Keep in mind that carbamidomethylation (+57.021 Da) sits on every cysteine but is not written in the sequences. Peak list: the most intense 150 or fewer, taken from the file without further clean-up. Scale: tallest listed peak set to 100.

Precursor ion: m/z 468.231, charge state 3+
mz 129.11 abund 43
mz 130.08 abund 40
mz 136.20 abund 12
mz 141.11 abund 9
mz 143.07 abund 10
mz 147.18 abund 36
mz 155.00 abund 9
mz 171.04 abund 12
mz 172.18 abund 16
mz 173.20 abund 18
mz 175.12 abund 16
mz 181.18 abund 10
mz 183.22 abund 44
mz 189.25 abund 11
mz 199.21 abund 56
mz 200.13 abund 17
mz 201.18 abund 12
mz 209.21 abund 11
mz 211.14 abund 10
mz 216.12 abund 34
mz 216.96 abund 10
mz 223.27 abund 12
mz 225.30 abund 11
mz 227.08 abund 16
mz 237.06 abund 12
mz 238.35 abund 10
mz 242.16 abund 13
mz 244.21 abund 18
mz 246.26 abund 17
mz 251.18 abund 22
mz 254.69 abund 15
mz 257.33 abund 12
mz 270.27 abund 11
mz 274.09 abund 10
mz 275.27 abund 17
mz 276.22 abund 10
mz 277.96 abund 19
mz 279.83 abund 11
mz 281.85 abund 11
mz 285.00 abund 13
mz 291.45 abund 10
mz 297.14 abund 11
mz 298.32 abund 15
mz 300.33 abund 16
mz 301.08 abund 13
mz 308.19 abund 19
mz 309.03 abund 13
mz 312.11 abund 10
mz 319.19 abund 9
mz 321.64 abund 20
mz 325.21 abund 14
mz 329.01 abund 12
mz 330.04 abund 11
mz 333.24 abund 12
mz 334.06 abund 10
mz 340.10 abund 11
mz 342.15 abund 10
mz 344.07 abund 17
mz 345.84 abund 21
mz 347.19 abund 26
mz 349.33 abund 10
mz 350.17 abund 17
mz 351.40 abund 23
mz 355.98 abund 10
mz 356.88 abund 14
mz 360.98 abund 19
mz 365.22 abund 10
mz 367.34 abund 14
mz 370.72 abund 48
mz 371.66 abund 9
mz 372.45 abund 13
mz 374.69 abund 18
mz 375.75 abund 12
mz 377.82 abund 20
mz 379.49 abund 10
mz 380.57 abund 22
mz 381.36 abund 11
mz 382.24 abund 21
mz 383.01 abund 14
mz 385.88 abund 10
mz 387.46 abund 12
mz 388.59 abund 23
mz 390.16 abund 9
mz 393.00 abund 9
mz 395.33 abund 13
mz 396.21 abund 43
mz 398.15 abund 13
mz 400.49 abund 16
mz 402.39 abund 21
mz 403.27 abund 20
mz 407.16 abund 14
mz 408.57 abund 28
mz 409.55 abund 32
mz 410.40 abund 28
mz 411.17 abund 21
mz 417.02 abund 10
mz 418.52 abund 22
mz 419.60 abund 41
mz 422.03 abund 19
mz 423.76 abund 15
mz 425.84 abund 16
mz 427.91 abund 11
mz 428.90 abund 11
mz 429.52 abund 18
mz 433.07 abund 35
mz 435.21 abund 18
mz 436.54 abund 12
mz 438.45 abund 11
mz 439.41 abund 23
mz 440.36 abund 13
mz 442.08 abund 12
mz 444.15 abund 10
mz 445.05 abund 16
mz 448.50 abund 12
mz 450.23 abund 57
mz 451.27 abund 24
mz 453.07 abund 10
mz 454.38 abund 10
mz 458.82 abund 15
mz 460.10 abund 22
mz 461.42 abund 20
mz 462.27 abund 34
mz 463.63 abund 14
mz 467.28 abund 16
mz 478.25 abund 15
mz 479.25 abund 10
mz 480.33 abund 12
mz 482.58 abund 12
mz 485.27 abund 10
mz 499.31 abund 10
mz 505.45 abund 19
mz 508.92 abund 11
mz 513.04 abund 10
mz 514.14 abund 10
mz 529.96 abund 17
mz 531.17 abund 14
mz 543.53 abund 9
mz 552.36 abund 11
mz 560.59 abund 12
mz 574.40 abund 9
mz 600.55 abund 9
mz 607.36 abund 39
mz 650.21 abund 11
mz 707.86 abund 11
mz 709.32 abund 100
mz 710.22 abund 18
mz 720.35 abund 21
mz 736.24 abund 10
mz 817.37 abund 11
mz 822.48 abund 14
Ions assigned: y(1) (147.18), y(2) (246.26), y(3) (347.19), y(4) (462.27), b(3) (342.15), y(1)-H2O (129.11)
Peptide candidates:
* EVLHCNSTDTVK (0.90)
PTMs: only the fixed ones
Formula: C57H95N17O22S
Monoisotopic mass: 1401.6558 Da
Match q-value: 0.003
Protein match: UBX domain-containing protein 1 (SHP1, P34223)
Observed mass: 1401.671 Da

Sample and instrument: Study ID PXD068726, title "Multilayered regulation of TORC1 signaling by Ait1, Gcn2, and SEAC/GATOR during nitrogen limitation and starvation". In terms of species, the sample is from Saccharomyces cerevisiae. The digestion used trypsin. Acquired on Orbitrap Fusion Lumos. Fragments were measured at unit resolution, so match them within 0.5 m/z.